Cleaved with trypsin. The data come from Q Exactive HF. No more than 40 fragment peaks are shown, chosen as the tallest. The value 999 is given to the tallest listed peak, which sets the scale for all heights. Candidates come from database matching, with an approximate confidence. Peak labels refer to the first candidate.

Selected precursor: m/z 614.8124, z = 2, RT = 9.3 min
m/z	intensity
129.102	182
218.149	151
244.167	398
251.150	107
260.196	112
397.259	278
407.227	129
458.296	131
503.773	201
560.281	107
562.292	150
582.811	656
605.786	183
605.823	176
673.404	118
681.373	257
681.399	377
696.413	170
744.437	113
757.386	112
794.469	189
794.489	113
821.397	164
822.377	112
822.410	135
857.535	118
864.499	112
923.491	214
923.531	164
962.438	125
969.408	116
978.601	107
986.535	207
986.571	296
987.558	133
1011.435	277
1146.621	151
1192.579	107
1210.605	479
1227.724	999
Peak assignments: y2 +LK (260.20) | y3 +H (397.26) | y5 +FH (681.37) | y6 +I (794.47) | y7 +E (923.49) | b8 (969.41) | y1-H2O (129.10) | y8-H2O++ (503.77)
Best match: M[+15.9949]GTEIFHHLK
Match confidence: confident
PTMs: oxidation on M1; Elemental formula: C55H85N15O15S; Calculated monoisotopic mass: 1227.6070 Da; Matched intensity: 18%; Bond coverage: 5 of 9; Neutral mass: 1227.610 Da; Order taken from the database: M1-T3, F6-H7, L9-K10